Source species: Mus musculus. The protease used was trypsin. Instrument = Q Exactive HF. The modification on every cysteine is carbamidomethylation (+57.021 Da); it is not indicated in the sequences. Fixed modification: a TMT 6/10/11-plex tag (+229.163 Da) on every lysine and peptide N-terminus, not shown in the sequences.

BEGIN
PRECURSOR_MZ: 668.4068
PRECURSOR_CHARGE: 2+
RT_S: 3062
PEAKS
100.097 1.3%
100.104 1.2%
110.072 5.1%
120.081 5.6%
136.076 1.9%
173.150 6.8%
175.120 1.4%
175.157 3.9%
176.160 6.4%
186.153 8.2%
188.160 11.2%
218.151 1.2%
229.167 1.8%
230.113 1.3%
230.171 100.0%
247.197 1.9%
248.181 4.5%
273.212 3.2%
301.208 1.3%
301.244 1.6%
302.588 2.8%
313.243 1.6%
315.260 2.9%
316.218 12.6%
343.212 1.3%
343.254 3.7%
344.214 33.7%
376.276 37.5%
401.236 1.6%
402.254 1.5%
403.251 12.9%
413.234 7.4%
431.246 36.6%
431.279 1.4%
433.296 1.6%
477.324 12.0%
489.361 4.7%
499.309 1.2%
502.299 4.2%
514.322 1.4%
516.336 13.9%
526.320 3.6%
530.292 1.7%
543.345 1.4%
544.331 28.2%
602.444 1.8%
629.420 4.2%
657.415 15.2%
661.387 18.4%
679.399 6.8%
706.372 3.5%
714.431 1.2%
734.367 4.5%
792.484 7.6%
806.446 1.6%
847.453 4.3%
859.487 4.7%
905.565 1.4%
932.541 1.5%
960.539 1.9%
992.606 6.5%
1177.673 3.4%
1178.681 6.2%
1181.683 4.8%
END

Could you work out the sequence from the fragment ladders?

The uncharged mass of the precursor at m/z 668.4068 (2+) is 1334.799 Da.

y ladder (C-terminus first), start = water + proton (19.018):
y1 376.276: +357.258 = K(+229.16)
y2 477.324: +101.048 = T
y 679.399: +202.075 = possibly A + M, or D + S (order not shown)
y 792.484: +113.085 = L/I
y 905.565: +113.081 = L/I
y 992.606: +87.041 = S
From the last y ion to the intact peptide (MH+): 343.20 = N with the terminal +229.16

b ions in order from the N-terminus, measured from a proton (1.007):
b1 344.214: +343.207 = N with the terminal +229.16
b2 431.246: +87.032 = S
b3 544.331: +113.085 = L/I
b4 657.415: +113.084 = L/I
b 859.487: +202.072 = possibly A + M, or D + S (order not shown)
b 960.539: +101.052 = T
From: last b ion; to: whole peptide (MH+ - H2O); difference: 357.26 = K(+229.16)

Together the steps give NSLL[202.072 Da]TK, with each open stretch written as its mass. Leu and Ile weigh the same, so both are written L.

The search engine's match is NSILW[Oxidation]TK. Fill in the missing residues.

Gap 202.072 -> W[Oxidation] (202.074)
Its calculated mass is 1334.796 Da, and the precursor gives 1334.799.

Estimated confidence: strong
Fragment matches:
| m/z | ion |
|---|---|
| 230.171 | cleaved tag |
| 316.218 | a1 |
| 344.214 | b1 |
| 376.276 | y1 |
| 403.251 | a2 |
| 413.234 | b2-H2O |
| 431.246 | b2 |
| 477.324 | y2 |
| 516.336 | a3 |
| 526.320 | b3-H2O |
| 544.331 | b3 |
| 629.420 | a4 |
| 657.415 | b4 |
| 661.387 | y3-H2O |
| 679.399 | y3 |
| 792.484 | y4 |
| 859.487 | b5 |
| 905.565 | y5 |
| 932.541 | a6 |
| 960.539 | b6 |
| 992.606 | y6 |